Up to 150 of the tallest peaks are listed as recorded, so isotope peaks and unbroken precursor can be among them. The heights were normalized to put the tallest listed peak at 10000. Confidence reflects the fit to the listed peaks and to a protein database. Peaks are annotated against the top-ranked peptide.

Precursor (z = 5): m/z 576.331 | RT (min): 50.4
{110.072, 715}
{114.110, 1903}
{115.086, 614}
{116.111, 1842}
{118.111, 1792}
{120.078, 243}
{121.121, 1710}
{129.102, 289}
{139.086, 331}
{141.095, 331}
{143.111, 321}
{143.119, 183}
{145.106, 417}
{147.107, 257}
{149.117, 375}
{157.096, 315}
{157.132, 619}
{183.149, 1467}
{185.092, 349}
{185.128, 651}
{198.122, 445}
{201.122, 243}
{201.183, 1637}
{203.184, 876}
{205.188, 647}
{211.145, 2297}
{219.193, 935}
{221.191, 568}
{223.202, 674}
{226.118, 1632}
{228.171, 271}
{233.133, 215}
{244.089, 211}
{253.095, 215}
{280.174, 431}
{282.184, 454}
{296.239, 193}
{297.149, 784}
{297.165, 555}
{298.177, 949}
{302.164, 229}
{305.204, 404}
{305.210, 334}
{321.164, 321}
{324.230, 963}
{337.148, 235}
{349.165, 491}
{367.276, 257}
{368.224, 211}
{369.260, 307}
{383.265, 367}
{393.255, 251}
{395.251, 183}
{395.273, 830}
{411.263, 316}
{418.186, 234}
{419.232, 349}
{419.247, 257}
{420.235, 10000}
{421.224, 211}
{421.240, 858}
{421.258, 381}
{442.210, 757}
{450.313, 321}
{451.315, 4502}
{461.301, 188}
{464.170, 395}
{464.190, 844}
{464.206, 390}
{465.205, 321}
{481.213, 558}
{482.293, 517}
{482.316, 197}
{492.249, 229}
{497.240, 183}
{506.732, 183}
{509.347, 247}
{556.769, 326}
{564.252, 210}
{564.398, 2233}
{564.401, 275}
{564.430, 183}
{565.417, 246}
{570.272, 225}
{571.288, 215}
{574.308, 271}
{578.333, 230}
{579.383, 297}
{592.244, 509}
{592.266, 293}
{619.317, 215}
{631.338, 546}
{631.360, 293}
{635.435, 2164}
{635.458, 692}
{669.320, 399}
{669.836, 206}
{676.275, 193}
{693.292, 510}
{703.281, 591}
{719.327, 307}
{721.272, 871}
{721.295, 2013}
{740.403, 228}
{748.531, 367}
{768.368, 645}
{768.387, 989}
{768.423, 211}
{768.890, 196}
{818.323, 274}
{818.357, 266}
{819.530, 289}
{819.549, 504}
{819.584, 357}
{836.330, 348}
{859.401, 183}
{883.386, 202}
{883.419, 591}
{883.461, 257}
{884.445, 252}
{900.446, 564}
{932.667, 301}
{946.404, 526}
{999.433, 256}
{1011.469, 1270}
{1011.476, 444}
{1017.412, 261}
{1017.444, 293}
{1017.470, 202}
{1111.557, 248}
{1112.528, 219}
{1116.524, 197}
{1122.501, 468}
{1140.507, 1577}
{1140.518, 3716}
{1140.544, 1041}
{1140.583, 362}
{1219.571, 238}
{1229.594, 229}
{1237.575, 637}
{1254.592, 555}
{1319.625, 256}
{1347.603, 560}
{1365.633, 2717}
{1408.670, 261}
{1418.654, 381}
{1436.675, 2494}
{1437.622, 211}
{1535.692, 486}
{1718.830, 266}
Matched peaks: 451.315: y1, 564.401: y2, 635.435: y3, 748.531: y4, 819.549: y5, 420.235: b1, 574.308: b3, 631.338: b4, 768.387: b5, 883.419: b6, 442.210: b6^2, 1011.476: b7, 1140.518: b8, 1237.575: b9, 1365.633: b10, 1436.675: b11, 768.368: b12^2, 497.240: b7-H2O^2, 1122.501: b8-H2O, 1219.571: b9-H2O, 1347.603: b10-H2O, 1418.654: b11-H2O, 1718.830: b14-NH3, 1112.528: a8, 1408.670: a11, 157.096: internal-SP-CO, 157.132: internal-IA-CO, 183.149: internal-PL-CO, 185.092: internal-SP, 185.128: internal-IA, 198.122: internal-PQ-CO, 201.122: internal-LS, 211.145: internal-PL, 226.118: internal-PQ, 298.177: internal-LSP, 464.190: internal-PGGHD, 579.383: internal-PLIAIA, 592.244: internal-PGGHDQ, 110.072: imm(H), 305.210: tag ion, 114.110: tag reporter, 116.111: tag reporter, 118.111: tag reporter, 121.121: tag reporter, 421.240: b1 isotope
Match: [+304.2054]-DPGGHDQEPQAVLSPLIAIALK[+304.2054], very high, 99%
Mods: an iTRAQ 8-plex tag on the N-terminus and an iTRAQ 8-plex tag on K22
Formula: C115[13C]14H213N33[15N]2O38
Theoretical neutral mass: 2876.6221 Da
Intensity explained: 55%
Backbone bonds with an ion: 16 of 21
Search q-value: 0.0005
Protein: Phosphoglucomutase 5 (PGM5, A0ABI7ZEQ0)
Position in protein: 529-550
Residues the ladder does not order: P2-G3, L13-I17

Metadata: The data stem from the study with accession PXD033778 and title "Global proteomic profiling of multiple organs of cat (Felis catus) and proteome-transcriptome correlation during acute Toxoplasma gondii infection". The analysed material came from Felis catus. Experimental condition: time: 7 days post-infection. Protease used: trypsin. Measured on TripleTOF 5600.